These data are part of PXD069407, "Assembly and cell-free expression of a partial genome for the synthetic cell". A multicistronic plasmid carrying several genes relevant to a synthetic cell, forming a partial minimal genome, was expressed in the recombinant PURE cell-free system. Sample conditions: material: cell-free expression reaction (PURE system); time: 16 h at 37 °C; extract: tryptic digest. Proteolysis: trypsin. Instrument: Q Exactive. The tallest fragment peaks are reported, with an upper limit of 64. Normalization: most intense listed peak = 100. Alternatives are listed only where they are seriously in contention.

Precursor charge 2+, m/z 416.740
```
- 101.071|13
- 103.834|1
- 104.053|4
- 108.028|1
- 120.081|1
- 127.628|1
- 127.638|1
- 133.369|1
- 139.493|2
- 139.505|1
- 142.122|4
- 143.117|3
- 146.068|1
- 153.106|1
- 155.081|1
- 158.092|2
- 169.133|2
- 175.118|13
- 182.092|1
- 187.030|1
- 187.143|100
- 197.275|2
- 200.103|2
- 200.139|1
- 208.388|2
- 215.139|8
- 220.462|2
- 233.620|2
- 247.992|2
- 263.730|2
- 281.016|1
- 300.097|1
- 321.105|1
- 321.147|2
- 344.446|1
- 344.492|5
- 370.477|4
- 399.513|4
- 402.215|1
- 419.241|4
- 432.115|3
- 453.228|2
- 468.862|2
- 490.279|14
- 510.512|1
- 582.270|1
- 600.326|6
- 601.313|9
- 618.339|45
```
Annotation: [(101.071, "imm Q"), (104.053, "imm M"), (158.092, "y1-NH3"), (175.118, "y1"), (187.143, "a2"), (200.103, "QA internal"), (215.139, "b2"), (402.215, "y3-NH3"), (419.241, "y3"), (490.279, "y4"), (601.313, "y5-NH3"), (618.339, "y5")]
Assignment: TIQAMLR [high, 95%]
PTMs: none
Formula: C35H65N11O10S
Calculated monoisotopic mass: 831.4637 Da
Share of listed intensity explained: 75%
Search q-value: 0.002
Source protein: Glycerol-3-phosphate acyltransferase (plsB, P58130)
Location: 405-411
Specificity: one end was not made by the enzyme